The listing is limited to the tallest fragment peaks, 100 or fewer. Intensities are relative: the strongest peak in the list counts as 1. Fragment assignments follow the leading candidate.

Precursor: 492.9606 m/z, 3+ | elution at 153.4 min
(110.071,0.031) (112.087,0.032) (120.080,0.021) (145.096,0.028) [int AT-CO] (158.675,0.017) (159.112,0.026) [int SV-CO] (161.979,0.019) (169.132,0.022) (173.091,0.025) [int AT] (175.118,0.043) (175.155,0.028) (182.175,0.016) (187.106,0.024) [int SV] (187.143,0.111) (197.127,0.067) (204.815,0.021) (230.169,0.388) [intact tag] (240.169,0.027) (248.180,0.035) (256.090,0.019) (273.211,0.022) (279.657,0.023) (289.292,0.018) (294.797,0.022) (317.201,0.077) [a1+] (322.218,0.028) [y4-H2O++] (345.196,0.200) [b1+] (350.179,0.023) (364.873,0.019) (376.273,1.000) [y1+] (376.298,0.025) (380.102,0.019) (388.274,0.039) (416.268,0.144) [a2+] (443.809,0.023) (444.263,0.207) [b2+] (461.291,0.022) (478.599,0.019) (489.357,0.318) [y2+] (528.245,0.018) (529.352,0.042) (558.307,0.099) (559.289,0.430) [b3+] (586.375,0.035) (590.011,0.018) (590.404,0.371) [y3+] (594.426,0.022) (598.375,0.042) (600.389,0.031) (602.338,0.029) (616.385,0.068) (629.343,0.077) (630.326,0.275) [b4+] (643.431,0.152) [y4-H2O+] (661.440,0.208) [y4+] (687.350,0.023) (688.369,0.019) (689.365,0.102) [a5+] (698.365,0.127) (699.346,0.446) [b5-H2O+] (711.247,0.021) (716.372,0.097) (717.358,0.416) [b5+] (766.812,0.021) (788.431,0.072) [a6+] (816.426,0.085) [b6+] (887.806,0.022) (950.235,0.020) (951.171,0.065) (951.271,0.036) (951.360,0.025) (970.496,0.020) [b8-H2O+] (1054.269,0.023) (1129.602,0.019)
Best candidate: [TMT6plex]-DVN[Deamidated]ASVATIK[TMT6plex], 0.98
Monoisotopic mass: 1475.8601 Da; Intensity explained: 74%; Cleavages seen: 9 of 9; Precursor neutral mass: 1475.860 Da

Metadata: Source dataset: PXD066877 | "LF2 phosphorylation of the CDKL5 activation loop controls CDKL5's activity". Sample origin: Chlamydomonas reinhardtii. Recorded for this sample: method: TMT 6-plex, Q Exactive Plus. For digestion, trypsin was used. Ion dissociation was performed by HCD.